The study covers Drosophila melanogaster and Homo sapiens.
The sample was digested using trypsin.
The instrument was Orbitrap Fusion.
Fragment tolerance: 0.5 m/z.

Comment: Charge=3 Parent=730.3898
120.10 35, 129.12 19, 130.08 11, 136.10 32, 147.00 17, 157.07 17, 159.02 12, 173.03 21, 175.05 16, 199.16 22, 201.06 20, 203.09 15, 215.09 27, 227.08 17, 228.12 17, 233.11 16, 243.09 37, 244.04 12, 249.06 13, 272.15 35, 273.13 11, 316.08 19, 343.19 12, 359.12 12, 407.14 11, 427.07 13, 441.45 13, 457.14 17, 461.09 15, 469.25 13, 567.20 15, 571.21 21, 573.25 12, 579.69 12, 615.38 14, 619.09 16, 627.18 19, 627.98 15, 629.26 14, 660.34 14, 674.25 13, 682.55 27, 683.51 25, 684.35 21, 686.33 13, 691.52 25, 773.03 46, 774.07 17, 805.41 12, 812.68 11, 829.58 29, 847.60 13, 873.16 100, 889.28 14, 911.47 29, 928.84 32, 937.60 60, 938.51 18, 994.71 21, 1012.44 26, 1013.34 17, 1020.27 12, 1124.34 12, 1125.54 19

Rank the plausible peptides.
SDIESLYQQLTNLINGKPR
Posterior probability: 0.99

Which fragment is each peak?
136.10 = imm. Y, 157.07 = y1-H2O, 175.05 = y1, 203.09 = b2, 272.15 = y2, 316.08 = b3, 457.14 = y4, 571.21 = y5, 627.18 = b6-H2O or y11++, 684.35 = y6, 691.52 = y12++, 773.03 = y13++, 829.58 = y14++, 873.16 = y15++, 911.47 = y8, 937.60 = y16++, 1012.44 = y9, 1013.34 = y9 13C, 1125.54 = y10

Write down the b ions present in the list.
b2 and b3.

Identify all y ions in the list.
y1, y2, y4, y5, y6, y8, y9, y10, y12, y13, y14, y15 and y16.

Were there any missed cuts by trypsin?
None were missed.